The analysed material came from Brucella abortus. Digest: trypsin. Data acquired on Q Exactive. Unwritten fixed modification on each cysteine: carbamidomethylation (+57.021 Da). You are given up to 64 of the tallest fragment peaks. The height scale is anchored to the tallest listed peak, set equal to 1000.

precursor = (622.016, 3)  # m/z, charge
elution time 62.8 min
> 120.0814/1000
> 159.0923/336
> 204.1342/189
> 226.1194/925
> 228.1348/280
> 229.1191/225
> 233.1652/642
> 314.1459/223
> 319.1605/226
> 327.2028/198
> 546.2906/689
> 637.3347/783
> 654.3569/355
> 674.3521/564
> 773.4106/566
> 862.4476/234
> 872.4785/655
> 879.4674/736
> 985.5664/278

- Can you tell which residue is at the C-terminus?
  K, lysine.

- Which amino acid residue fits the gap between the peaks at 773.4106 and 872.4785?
  A gap of 99.0679 fits valine (V), residue mass 99.0684.

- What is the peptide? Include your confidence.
  QGQINLPQIVVQVQDGK (prob. 99%)

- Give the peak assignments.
  204.1342 y(2) | 319.1605 y(3) | 546.2906 y(5) | 674.3521 y(6) | 773.4106 y(7) | 872.4785 y(8) | 985.5664 y(9) | 314.1459 b(3) | 654.3569 b(6) | 879.4674 b(8) | 637.3347 b(6)-NH3 | 862.4476 b(8)-NH3 | 226.1194 int. PQ | 228.1348 int. IN | 327.2028 int. VVQ